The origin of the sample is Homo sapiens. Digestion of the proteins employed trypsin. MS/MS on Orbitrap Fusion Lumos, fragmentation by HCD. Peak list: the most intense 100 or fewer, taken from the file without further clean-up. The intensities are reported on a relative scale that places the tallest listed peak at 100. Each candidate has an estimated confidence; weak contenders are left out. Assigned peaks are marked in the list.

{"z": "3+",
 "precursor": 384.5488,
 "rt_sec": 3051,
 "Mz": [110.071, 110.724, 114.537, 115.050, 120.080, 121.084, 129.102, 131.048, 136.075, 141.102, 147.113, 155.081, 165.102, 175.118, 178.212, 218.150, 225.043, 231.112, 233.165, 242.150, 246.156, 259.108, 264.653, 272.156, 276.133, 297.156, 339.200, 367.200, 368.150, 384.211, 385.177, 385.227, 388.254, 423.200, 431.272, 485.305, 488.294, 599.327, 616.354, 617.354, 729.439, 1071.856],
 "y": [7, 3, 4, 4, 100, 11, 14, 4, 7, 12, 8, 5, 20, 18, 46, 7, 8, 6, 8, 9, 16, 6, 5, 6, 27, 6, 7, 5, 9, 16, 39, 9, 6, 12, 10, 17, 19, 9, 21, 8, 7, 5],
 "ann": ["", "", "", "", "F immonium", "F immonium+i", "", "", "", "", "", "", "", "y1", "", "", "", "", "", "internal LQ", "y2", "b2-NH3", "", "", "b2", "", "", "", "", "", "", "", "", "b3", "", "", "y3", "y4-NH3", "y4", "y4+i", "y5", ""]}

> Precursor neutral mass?
1150.625 Da. Working: subtract the proton mass 1.00728 from the m/z, then multiply by 3.

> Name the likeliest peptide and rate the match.
1. FQFLQK(gg)AR | 99%